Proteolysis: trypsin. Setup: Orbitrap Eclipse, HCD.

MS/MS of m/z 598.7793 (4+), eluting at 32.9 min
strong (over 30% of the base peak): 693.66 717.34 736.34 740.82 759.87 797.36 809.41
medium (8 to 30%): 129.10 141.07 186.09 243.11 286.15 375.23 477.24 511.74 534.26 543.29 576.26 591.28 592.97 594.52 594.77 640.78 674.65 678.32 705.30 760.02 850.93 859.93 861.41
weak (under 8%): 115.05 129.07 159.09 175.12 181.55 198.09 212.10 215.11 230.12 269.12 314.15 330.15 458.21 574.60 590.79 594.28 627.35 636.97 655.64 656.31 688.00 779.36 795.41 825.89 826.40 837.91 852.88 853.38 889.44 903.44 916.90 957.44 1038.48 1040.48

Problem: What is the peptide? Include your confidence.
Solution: GGAGAGGGWKLAEEESC(cam)REDVTR
How sure: firm, 99%

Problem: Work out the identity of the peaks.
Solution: 115.05 b2; 129.07 internal GA; 159.09 imm. W; 175.12 y1; 186.09 b3; 215.11 a4; 243.11 b4; 286.15 a5; 314.15 b5; 375.23 y3; 511.74 y8²⁺; 574.60 y14³⁺; 576.26 y9²⁺; 594.28 p-H2O⁴⁺; 594.52 p-NH3⁴⁺; 594.77 p-NH3⁴⁺ isotope; 640.78 y10²⁺; 655.64 y16³⁺; 674.65 y17³⁺; 693.66 y18³⁺; 705.30 y11²⁺; 717.34 y19³⁺; 736.34 y20³⁺; 740.82 y12²⁺; 760.02 y21³⁺; 797.36 y13²⁺; 861.41 y14²⁺

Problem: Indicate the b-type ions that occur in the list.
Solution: b2, b3, b4 and b5.